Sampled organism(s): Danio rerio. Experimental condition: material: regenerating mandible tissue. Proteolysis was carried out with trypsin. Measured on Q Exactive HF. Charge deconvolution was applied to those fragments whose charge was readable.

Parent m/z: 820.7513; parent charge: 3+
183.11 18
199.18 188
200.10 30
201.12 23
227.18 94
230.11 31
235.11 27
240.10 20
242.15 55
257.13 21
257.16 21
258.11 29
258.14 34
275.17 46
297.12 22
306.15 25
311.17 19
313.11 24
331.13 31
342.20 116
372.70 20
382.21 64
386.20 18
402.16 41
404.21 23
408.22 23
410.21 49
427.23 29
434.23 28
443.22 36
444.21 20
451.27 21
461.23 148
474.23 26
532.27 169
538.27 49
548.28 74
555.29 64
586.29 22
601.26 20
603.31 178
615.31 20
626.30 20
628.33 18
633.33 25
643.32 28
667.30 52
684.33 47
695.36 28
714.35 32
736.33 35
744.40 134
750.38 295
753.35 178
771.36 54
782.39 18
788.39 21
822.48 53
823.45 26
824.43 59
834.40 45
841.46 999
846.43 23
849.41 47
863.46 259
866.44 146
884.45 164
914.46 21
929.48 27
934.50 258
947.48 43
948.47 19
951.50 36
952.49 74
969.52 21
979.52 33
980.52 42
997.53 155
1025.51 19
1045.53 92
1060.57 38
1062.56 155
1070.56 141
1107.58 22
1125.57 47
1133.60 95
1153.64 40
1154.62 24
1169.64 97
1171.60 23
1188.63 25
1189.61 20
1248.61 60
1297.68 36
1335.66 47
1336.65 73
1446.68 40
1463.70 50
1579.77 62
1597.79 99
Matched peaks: 183.11 = internal SL-H2O; 199.18 = internal LI-CO; 200.10 = internal AQ; 201.12 = internal SL; 227.18 = internal LI; 240.10 = b2-NH3; 242.15 = internal IQ; 257.13 = b2; 257.16 = y2-H2O; 258.14 = y2-NH3; 275.17 = y2; 297.12 = b3-NH3; 313.11 = internal QSD-H2O; 331.13 = internal QSD; 386.20 = y3-H2O; 402.16 = internal QSDA; 404.21 = y3; 410.21 = b4-NH3; 427.23 = b4; 443.22 = y4-H2O; 444.21 = y4-NH3; 461.23 = y4; 532.27 = y5; 538.27 = b5-NH3; 555.29 = b5; 586.29 = y6-NH3; 603.31 = y6; 667.30 = b6-NH3; 684.33 = b6; 750.38 = y7; 753.35 = b7-H2O; 771.36 = b7; 846.43 = y8-NH3; 863.46 = y8; 866.44 = b8-H2O; 884.45 = b8; 934.50 = y9; 979.52 = b9-H2O; 997.53 = b9; 1045.53 = y10-NH3; 1062.56 = y10; 1107.58 = b10-H2O; 1133.60 = y11; 1248.61 = y12; 1335.66 = y13; 1446.68 = y14-NH3; 1579.77 = b15-H2O; 1597.79 = b15
Best match: QQGIQESLIQSDAQALFAAGEQK 99%
Mods: none | Theoretical neutral mass: 2459.2292 Da | Precursor mass error: +1.2 ppm | Protein match: Annexin (anxa5b, Q803A1) | Taxon: Danio rerio | Observed mass: 2459.232 Da | Residues whose order the peaks leave open: G3-I4, Q22-K23